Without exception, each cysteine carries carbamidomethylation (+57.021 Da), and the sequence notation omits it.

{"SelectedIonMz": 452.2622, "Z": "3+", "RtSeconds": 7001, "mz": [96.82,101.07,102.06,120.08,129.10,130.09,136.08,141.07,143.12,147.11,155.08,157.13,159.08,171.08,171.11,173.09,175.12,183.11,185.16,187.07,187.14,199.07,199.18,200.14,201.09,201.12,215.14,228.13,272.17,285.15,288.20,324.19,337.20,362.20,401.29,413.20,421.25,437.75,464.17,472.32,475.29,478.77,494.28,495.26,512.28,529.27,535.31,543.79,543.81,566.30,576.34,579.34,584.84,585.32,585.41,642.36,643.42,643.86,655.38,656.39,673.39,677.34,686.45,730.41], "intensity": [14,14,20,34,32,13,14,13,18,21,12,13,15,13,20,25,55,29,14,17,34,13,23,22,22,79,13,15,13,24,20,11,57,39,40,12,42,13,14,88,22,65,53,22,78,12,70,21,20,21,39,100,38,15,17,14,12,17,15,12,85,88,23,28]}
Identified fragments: y1 +K (147.11), y3 +SQ (362.20), y4 +I (475.29), y5 +T (576.34), y6 +P (673.39), y6 2+ (337.20), y7 +G (730.41), b2 +QV (228.13), b5 +LGN (512.28), y1-H2O (129.10), y1-NH3 (130.09), y3-NH3 2+ (173.09), y6-H2O (655.38), b3-NH3 (324.19), b5-H2O (494.28), a1 (101.07), a2 (200.14), int. LGN (285.15)
Interpretation: QVLGNLGPTISQK, high, 99%
Monoisotopic mass: 1353.7616 Da
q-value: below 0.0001
Precursor neutral mass: 1353.765 Da
Order not shown by the fragments: Q1-V2, L3-N5, S11-Q12

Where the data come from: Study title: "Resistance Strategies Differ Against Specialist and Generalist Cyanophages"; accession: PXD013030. Sample conditions: organism: Synechococcus; treatment: cyanophage infection. Proteolysis was carried out with trypsin. The peptide ions were fragmented by HCD; the mass spectrometer was Q Exactive.